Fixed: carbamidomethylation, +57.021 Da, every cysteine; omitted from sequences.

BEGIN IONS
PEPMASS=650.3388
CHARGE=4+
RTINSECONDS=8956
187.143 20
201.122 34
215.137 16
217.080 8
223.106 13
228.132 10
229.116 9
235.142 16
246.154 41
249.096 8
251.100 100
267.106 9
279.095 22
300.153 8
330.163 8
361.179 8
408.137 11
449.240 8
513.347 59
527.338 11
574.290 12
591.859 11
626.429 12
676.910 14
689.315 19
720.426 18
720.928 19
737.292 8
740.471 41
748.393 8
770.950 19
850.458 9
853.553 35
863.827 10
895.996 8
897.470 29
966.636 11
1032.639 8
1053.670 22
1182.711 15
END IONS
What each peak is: 513.347 y4, 626.429 y5 +I, 740.471 y6 +N, 853.553 y7 +L, 966.636 y8 +L, 1053.670 y9 +S, 527.338 y9 2+, 1182.711 y10 +E, 591.859 y10 2+, 676.910 y12 2+ +GL, 720.426 y13 2+ +S, 770.950 y14 2+ +T, 895.996 y16 2+ +SY, 279.095 b2 +DY, 408.137 b3 +E, 737.292 b6 +TDL, 251.100 a2, 201.122 internal SL, 217.080 internal TD, 228.132 internal LN, 229.116 internal DL, 300.153 internal DLA, 330.163 internal TDL, 720.928 y13 2+ 13C
Candidate peptides:
  DYETDLASYTSGLESLLNIPIKR (prob. 99%)
Modifications: none; Formula: C115H184N28O40; Explained intensity: 69%; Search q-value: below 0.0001; Source protein: Desmoplakin b (LOC115591463, A0A671W225); Species: Sparus aurata; Neutral mass: 2597.326 Da; Residues whose order the peaks leave open: D1-Y2, T4-L6, S8-Y9, G12-L13, P20-R23

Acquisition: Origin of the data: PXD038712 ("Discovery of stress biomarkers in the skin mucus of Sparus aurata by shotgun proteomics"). Organism of origin: Sparus aurata. The sample: material: skin mucus; treatment: hypoxia. The digestion used trypsin. Acquisition instrument: Q Exactive.